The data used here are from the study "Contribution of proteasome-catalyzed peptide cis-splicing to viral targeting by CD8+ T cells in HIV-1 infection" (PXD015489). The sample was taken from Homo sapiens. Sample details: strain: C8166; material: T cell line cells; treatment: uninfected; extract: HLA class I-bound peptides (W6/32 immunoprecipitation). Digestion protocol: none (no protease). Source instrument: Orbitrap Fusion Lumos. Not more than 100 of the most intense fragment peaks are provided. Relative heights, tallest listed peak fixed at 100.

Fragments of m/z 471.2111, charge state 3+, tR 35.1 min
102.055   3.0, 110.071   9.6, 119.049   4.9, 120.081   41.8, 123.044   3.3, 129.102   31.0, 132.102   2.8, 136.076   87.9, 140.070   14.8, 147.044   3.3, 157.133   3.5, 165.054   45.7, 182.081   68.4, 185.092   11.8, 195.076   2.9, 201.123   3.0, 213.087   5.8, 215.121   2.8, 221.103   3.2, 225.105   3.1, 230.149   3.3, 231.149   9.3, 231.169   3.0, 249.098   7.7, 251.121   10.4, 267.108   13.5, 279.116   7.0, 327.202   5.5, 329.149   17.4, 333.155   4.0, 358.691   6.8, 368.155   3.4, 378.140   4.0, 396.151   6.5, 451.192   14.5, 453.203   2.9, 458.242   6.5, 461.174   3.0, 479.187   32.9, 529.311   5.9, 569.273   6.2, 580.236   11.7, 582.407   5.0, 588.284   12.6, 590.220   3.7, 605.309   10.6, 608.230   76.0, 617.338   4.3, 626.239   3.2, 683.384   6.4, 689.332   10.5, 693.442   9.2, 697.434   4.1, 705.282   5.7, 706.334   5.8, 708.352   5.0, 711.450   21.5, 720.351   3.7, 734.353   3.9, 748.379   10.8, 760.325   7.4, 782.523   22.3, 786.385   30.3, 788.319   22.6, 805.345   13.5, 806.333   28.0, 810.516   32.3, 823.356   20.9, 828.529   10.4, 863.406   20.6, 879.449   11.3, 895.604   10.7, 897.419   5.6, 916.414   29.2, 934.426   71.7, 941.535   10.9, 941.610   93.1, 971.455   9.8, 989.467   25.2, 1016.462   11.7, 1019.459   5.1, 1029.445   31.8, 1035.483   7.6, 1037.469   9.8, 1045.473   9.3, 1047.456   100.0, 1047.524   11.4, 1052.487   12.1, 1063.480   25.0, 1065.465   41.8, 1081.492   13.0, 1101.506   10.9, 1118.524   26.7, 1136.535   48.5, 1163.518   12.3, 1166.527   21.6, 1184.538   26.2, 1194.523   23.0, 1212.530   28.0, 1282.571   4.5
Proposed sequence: ETEHEPTKMFY
Certainty: 99%
Runners-up: -
Mods: none | Formula: C63H90N14O21S | Error: -0.8 ppm | Intensity explained: 38% | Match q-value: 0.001 | Observed mass: 1410.611 Da | Stretches of unproven order: T2-E3, H4-E5, K8-M9
Peaks accounted for:
182.081: y1
329.149: y2
588.284: y4
689.332: y5
786.385: y6
1052.487: y8
1282.571: y10
626.239: b5
897.419: y7-H2O
1163.518: y9-H2O
213.087: b2-H2O
479.187: b4-H2O
608.230: b5-H2O
705.282: b6-H2O
806.333: b7-H2O
934.426: b8-H2O
1065.465: b9-H2O
1212.530: b10-H2O
102.055: a1
327.202: int PTK
368.155: int TEH
378.140: int EHE-H2O
396.151: int EHE
458.242: int PTKM
605.309: int PTKMF
110.071: immonium H
120.081: immonium F
136.076: immonium Y
Another precursor seems to contribute: IARLKEVL (2+), giving y1 132.102, y2 231.169, b5 582.407, b6 711.450, b7 810.516, y7 828.529